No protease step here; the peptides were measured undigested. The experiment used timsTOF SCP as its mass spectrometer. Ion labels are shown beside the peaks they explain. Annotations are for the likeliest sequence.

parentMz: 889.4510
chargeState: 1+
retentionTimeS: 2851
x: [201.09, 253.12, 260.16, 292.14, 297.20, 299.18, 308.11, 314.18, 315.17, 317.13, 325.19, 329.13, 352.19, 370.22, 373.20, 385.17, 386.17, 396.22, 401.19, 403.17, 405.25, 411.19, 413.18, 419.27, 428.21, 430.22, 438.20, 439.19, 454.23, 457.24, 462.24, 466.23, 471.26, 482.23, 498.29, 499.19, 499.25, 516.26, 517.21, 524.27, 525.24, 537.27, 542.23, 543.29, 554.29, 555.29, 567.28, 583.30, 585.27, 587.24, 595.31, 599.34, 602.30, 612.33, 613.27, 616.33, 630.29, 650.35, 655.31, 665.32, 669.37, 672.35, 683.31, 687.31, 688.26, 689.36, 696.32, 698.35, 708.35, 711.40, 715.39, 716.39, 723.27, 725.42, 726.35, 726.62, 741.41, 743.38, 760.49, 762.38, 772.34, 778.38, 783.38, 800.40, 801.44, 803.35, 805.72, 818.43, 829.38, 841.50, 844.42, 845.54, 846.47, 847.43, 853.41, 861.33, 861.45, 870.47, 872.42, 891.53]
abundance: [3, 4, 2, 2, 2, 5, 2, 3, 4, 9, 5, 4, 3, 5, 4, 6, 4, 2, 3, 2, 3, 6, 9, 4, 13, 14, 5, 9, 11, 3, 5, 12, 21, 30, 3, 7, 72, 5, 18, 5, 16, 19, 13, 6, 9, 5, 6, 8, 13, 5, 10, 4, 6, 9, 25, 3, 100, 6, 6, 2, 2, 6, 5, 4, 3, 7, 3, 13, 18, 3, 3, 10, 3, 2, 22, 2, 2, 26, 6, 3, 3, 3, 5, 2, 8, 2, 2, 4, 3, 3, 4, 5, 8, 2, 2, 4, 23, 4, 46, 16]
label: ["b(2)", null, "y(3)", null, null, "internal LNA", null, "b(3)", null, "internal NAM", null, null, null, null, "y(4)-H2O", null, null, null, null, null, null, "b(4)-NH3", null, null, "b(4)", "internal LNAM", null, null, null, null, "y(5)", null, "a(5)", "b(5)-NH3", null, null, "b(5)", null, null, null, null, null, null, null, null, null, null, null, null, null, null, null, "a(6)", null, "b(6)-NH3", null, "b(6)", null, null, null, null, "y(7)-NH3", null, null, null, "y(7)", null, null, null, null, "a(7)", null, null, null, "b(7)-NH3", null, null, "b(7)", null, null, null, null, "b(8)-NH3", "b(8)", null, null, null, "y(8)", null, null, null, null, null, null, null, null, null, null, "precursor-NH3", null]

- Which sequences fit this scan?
  - AELNAMLGA: 99%

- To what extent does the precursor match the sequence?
  m/z (calc) = 889.4448; error = +7.0 ppm.

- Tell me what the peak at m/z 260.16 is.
  Peak at m/z 260.16, assigned y(3): the last 3 residues (LGA), charge 1+.

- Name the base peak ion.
  Peak at m/z 630.29, assigned b(6): the first 6 residues (AELNAM), charge 1+.